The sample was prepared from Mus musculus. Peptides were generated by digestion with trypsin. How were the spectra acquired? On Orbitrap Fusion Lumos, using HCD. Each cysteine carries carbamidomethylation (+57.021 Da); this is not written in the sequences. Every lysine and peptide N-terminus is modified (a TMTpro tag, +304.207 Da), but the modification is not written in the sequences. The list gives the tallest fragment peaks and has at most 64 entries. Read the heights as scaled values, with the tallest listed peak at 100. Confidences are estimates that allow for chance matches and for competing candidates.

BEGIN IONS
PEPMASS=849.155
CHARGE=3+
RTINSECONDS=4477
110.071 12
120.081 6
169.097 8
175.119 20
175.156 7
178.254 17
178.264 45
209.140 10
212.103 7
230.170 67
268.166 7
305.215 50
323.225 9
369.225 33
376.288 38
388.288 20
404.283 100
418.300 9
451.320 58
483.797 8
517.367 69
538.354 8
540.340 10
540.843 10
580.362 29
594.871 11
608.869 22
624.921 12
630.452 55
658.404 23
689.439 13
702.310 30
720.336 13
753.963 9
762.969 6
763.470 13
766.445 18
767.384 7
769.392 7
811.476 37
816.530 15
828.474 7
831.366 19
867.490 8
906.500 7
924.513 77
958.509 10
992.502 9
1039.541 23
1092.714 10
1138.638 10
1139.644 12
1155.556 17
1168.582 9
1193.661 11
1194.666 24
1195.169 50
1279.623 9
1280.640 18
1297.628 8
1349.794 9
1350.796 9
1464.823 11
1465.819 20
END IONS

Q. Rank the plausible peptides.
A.
  VIIWKEEN[Deamidated]GTWEK (almost certain)

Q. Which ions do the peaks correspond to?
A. 451.320 [y1], 580.362 [y2], 766.445 [y3], 867.490 [y4], 924.513 [y5], 1039.541 [y6], 1168.582 [y7], 1297.628 [y8], 958.509 [y10^2+], 404.283 [b1], 517.367 [b2], 630.452 [b3], 816.530 [b4], 624.921 [b5^2+], 689.439 [b6^2+], 753.963 [b7^2+], 811.476 [b8^2+], 906.500 [y5-H2O], 1279.623 [y8-H2O], 376.288 [a1], 305.215 [whole tag]